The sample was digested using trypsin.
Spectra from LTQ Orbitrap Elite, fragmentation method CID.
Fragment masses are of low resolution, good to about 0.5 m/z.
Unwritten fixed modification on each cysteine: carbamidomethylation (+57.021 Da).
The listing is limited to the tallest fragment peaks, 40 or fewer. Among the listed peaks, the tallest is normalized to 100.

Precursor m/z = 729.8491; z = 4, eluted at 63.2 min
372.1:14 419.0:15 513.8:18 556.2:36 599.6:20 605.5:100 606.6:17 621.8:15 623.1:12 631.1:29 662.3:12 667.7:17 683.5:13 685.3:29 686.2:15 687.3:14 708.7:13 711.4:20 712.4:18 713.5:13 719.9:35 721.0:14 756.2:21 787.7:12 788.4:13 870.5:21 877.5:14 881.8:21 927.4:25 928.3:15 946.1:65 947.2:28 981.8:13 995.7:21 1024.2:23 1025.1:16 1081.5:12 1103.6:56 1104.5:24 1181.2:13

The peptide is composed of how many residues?
Its length is 26 residues.

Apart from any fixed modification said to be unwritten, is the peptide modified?
None.

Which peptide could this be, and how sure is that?
SGEMRKVEADCRATLGEVGNAEHMLR
Chance of being right: 99%

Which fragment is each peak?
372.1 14 unassigned
419.0 15 unassigned
513.8 18 y9 2+
556.2 36 y4
599.6 20 unassigned
605.5 100 y16 3+
606.6 17 unassigned
621.8 15 unassigned
623.1 12 unassigned
631.1 29 b17 3+
662.3 12 unassigned
667.7 17 unassigned
683.5 13 unassigned
685.3 29 y5
686.2 15 y5 13C
687.3 14 unassigned
708.7 13 unassigned
711.4 20 unassigned
712.4 18 unassigned
713.5 13 unassigned
719.9 35 unassigned
721.0 14 unassigned
756.2 21 y6
787.7 12 unassigned
788.4 13 b7
870.5 21 y7
877.5 14 unassigned
881.8 21 b16 2+ or y23 3+
927.4 25 y8
928.3 15 y8 13C
946.1 65 b17 2+
947.2 28 unassigned
981.8 13 unassigned
995.7 21 b18 2+
1024.2 23 b19 2+
1025.1 16 unassigned
1081.5 12 b20 2+
1103.6 56 b10
1104.5 24 b10 13C
1181.2 13 b22 2+

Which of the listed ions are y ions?
y4, y5, y6, y7, y8, y9 and y16.